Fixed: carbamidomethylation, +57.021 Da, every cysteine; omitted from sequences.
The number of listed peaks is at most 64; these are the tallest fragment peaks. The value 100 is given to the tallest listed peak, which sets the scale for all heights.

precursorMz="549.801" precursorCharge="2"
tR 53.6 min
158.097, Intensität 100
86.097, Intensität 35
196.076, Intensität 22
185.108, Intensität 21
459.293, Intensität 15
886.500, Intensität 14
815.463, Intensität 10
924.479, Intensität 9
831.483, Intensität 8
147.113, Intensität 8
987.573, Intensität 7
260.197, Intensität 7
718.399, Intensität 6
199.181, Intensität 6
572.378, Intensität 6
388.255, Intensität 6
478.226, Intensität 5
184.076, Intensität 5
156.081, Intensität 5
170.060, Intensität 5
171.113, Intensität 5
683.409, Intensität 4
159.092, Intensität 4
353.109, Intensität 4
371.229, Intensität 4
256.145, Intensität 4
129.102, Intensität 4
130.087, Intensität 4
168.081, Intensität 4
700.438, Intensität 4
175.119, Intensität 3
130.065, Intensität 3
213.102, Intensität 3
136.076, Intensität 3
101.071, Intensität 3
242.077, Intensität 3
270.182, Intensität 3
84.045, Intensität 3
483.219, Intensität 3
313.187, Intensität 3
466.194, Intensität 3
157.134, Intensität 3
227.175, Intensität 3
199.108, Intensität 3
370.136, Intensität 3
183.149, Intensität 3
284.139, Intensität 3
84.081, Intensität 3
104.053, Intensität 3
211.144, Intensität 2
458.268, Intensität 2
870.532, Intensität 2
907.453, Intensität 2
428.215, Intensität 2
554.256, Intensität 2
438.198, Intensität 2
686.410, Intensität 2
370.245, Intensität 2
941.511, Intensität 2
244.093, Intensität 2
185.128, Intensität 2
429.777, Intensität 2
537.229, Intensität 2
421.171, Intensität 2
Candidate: (+26)-WADQLAQLK
ID confidence: fairly high
Mods: an acetaldehyde adduct on the N-terminus
Calculated mass: 1097.5869 Da
Explained intensity: 40%
Backbone bonds with an ion: 8 of 8
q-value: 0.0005
Observed mass: 1097.587 Da
Residues the ladder does not order: none
Peaks accounted for:
84.045,immonium Q-NH3
84.081,immonium K-NH3
86.097,immonium L/I
101.071,immonium Q
129.102,y1-H2O
130.087,y1-NH3
147.113,y1
159.092,immonium W
185.108,a1
213.102,b1
256.145,a2
260.197,y2
284.139,b2
313.187,internal QLA
370.245,y3-H2O
371.229,y3-NH3
388.255,y3
428.215,internal ADQL
459.293,y4
572.378,y5
683.409,y6-NH3
700.438,y6
815.463,y7
886.500,y8

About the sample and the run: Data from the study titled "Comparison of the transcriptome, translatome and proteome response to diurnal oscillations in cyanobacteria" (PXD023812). The sample was prepared from Synechocystis sp. PCC 6803 substr. GT-I. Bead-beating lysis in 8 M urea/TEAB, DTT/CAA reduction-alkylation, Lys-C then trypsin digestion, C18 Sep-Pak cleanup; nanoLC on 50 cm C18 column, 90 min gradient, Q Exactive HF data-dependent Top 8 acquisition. Sample conditions: strain: PCC 6803 substrain GT-I; material: cells; medium: BG-11; setting: turbidostat photobioreactor, artificial day-night light regime, 7% CO2. The enzyme used for digestion was trypsin. Instrument: Q Exactive HF, HCD.